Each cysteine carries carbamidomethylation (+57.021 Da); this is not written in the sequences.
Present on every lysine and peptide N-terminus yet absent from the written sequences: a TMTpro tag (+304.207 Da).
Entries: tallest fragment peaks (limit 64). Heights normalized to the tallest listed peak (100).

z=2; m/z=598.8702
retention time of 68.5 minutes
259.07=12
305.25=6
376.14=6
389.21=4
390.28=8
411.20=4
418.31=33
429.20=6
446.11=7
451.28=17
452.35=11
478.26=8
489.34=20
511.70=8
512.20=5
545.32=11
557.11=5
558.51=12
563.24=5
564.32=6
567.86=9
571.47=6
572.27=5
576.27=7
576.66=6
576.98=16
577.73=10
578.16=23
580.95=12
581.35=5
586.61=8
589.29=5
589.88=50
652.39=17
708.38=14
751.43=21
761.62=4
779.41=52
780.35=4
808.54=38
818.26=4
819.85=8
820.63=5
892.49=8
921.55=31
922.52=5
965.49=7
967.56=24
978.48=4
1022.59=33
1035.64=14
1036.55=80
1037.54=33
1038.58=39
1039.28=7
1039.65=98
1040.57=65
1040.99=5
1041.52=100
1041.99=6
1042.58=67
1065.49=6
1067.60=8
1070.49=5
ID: LAYVGITR (almost certain, 99%)
PTMs: only the fixed ones; Chemical formula: C49[13C]7H94N12[15N]2O14; Share of listed intensity explained: 30%; Bond coverage: 7 of 7
Fragment matches:
389.21 → y3
545.32 → y5
708.38 → y6
779.41 → y7
418.31 → b1
489.34 → b2
652.39 → b3
751.43 → b4
808.54 → b5
921.55 → b6
1022.59 → b7
259.07 → y2-17
429.20 → y4-17
589.88 → p-18(2+)
780.35 → y7+i
922.52 → b6+i

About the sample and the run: Sample species: Streptomyces formicae. Sample conditions: material: whole-cell biomass; medium: SFM agar; time: 5 days growth. The digest was prepared with trypsin. The measurements used Orbitrap Eclipse as the mass spectrometer and CID for fragmentation. Fragment masses are of low resolution, good to about 0.5 m/z.